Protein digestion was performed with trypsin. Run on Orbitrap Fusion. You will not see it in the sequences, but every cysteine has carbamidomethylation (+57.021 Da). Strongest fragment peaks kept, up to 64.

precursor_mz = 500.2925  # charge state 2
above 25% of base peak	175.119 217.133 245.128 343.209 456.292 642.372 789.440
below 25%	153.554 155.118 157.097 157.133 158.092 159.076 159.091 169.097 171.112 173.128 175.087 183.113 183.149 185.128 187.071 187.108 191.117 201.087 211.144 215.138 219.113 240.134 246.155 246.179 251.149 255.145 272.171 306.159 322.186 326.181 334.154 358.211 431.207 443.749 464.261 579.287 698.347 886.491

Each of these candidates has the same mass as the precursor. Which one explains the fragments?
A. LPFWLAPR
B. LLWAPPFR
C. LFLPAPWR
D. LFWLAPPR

Which one? A, LPFWLAPR. Matched fragment ions of the b and y series: 10 for A, 4 for B, 3 for C and 4 for D.

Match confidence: near certain
Annotation: 175.119 [y_1], 272.171 [y_2], 343.209 [y_3], 456.292 [y_4], 642.372 [y_5], 789.440 [y_6], 886.491 [y_7], 443.749 [y_7++], 211.144 [b_2], 358.211 [b_3], 158.092 [y_1-NH3], 255.145 [y_2-NH3], 326.181 [y_3-NH3], 183.149 [a_2], 157.133 [int(LA-CO)], 169.097 [int(AP)], 185.128 [int(LA)], 217.133 [int(PF-CO)], 245.128 [int(PF)], 306.159 [int(FW-CO)], 334.154 [int(FW)], 431.207 [int(PFW)], 159.091 [W immonium]